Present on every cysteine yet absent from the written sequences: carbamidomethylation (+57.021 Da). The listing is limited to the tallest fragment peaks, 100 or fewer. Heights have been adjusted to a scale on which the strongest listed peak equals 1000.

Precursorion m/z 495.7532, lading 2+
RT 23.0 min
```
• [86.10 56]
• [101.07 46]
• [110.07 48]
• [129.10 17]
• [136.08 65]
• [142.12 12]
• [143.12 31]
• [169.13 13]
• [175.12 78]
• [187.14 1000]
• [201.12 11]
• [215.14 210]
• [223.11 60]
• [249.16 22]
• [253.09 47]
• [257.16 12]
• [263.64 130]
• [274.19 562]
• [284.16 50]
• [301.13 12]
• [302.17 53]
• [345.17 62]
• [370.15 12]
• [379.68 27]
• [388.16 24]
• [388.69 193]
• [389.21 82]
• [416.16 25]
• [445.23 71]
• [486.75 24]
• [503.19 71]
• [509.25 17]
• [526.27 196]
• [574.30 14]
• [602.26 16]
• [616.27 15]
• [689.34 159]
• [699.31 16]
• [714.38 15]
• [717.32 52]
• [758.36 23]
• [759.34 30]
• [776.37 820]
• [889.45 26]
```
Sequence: TLSYHDVR 0.99
Modified residues: none; Monoisotopic mass: 989.4930 Da; Share of listed intensity explained: 94%; Bond coverage: 7 of 7; Neutral mass: 989.492 Da; Residues the ladder does not order: none
What each peak is: 86.10 imm. L/I, 110.07 imm. H, 136.08 imm. Y, 175.12 y1+, 187.14 a2+, 201.12 internal LS, 215.14 b2+, 253.09 internal HD, 257.16 y2-NH3+, 263.64 y4++, 274.19 y2+, 284.16 b3-H2O+, 301.13 internal YH, 302.17 b3+, 345.17 y5++, 370.15 internal SYH-H2O, 379.68 y6-H2O++, 388.16 internal SYH, 388.69 y6++, 389.21 y3+, 416.16 internal YHD, 445.23 y7++, 486.75 precursor-H2O++, 503.19 internal SYHD, 509.25 y4-NH3+, 526.27 y4+, 689.34 y5+, 699.31 b6-H2O+, 717.32 b6+, 758.36 y6-H2O+, 759.34 y6-NH3+, 776.37 y6+, 889.45 y7+

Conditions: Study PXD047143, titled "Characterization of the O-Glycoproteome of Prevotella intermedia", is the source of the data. Sampled organism(s): Prevotella intermedia ATCC 25611 = DSM 20706. Sample details: strain: ATCC 25611. The peptides result from digestion with trypsin. Spectra were acquired on Orbitrap Fusion Lumos.